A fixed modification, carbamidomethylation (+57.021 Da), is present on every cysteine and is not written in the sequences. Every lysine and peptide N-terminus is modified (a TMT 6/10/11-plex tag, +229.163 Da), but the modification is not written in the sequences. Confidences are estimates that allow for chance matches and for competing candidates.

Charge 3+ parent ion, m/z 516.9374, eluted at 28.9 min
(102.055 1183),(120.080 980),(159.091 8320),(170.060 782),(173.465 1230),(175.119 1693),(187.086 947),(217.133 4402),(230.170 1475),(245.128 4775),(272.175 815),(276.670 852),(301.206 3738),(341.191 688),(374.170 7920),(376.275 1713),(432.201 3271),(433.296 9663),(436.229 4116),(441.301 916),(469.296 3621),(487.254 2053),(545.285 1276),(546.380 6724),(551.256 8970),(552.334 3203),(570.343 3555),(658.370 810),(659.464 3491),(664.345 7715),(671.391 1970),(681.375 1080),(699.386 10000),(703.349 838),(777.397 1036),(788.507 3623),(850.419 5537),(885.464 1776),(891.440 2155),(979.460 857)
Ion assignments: 175.119 y(1) +R | 436.229 y(3) +NF | 551.256 y(4) +D | 664.345 y(5) +I | 850.419 y(6) +W | 979.460 y(7) +E | 301.206 b(1) +A | 469.296 b(3) +PA | 570.343 b(4) +T | 699.386 b(5) +E | 885.464 b(6) +W | 552.334 b(4)-H2O | 681.375 b(5)-H2O | 441.301 a(3) | 671.391 a(5) | 102.055 immonium E | 120.080 immonium F | 159.091 immonium W | 230.170 whole tag
Call: APATEWIDNFR (confidence 99%)
Modifications: only the fixed ones | Explained intensity: 54% | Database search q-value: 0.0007 | Protein match: tRNA (uracil(54)-C(5))-methyltransferase (CTHT_0015880, G0S239) | Location: 339-349 | Precursor neutral mass: 1547.790 Da

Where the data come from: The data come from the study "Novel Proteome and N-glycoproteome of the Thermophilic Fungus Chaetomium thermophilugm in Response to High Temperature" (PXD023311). Sample origin: Thermochaetoides thermophila. Sample details: strain: CGMCC 3.17990; material: mycelium; medium: CCM medium; time: 3 days growth; temperature: 30, 50 and 55 °C mixed in one TMT set; fraction: 5. Proteins were subjected to digestion with trypsin. Data were collected with HCD fragmentation on Q Exactive Plus.